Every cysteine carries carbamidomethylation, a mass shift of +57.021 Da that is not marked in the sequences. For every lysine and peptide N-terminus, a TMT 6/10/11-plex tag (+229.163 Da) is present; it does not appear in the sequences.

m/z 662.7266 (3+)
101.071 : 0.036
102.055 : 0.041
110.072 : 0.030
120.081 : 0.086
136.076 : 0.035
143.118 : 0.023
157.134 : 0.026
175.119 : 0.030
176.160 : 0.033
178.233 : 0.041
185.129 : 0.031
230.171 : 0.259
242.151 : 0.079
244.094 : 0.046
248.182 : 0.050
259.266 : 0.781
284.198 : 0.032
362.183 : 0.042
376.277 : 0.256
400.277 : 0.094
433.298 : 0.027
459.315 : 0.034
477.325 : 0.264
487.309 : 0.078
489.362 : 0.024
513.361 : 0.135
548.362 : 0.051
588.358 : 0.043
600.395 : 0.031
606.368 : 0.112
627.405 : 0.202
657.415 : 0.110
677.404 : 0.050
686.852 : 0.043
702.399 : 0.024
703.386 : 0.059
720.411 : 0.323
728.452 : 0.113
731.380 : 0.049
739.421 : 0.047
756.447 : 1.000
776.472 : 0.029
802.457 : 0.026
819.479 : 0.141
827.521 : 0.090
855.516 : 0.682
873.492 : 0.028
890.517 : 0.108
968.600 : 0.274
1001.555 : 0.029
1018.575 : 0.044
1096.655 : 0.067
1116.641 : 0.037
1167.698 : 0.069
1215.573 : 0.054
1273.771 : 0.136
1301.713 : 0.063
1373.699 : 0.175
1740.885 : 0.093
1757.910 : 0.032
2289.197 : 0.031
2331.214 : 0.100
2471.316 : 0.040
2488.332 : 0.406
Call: GLLNEVLQAVNETK - secure
Modified residues: only the fixed ones
Calculated monoisotopic mass: 1985.1563 Da
Matched intensity: 62%
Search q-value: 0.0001
Measured neutral mass: 1985.158 Da
Order not shown by the fragments: G1-L2
Matched peaks:
101.071 : 0.036 = Imm-Q
102.055 : 0.041 = Imm-E
110.072 : 0.030 = ?
120.081 : 0.086 = ?
136.076 : 0.035 = ?
143.118 : 0.023 = ?
157.134 : 0.026 = ?
175.119 : 0.030 = ?
176.160 : 0.033 = ?
178.233 : 0.041 = ?
185.129 : 0.031 = ?
230.171 : 0.259 = intact tag
242.151 : 0.079 = int LQ
244.094 : 0.046 = int NE
248.182 : 0.050 = ?
259.266 : 0.781 = ?
284.198 : 0.032 = ?
362.183 : 0.042 = ?
376.277 : 0.256 = y1
400.277 : 0.094 = b2
433.298 : 0.027 = ?
459.315 : 0.034 = y2-H2O
477.325 : 0.264 = y2
487.309 : 0.078 = ?
489.362 : 0.024 = ?
513.361 : 0.135 = b3
548.362 : 0.051 = ?
588.358 : 0.043 = y3-H2O
600.395 : 0.031 = ?
606.368 : 0.112 = y3
627.405 : 0.202 = b4
657.415 : 0.110 = ?
677.404 : 0.050 = ?
686.852 : 0.043 = ?
702.399 : 0.024 = y4-H2O
703.386 : 0.059 = y4-NH3
720.411 : 0.323 = y4
728.452 : 0.113 = a5
731.380 : 0.049 = ?
739.421 : 0.047 = b5-NH3
756.447 : 1.000 = b5
776.472 : 0.029 = ?
802.457 : 0.026 = y5-NH3
819.479 : 0.141 = y5
827.521 : 0.090 = a6
855.516 : 0.682 = b6
873.492 : 0.028 = y6-NH3
890.517 : 0.108 = y6
968.600 : 0.274 = b7
1001.555 : 0.029 = y7-NH3
1018.575 : 0.044 = y7
1096.655 : 0.067 = b8
1116.641 : 0.037 = ?
1167.698 : 0.069 = b9
1215.573 : 0.054 = ?
1273.771 : 0.136 = ?
1301.713 : 0.063 = ?
1373.699 : 0.175 = ?
1740.885 : 0.093 = ?
1757.910 : 0.032 = ?
2289.197 : 0.031 = ?
2331.214 : 0.100 = ?
2471.316 : 0.040 = ?
2488.332 : 0.406 = ?

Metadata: The sample material stems from Bacillus subtilis PY79. Sample conditions: strain: PY79; material: mature spores; extract: high pH reversed-phase peptide fraction; fraction: 6. Digestion of the proteins employed trypsin. Analysis was carried out on Orbitrap Fusion.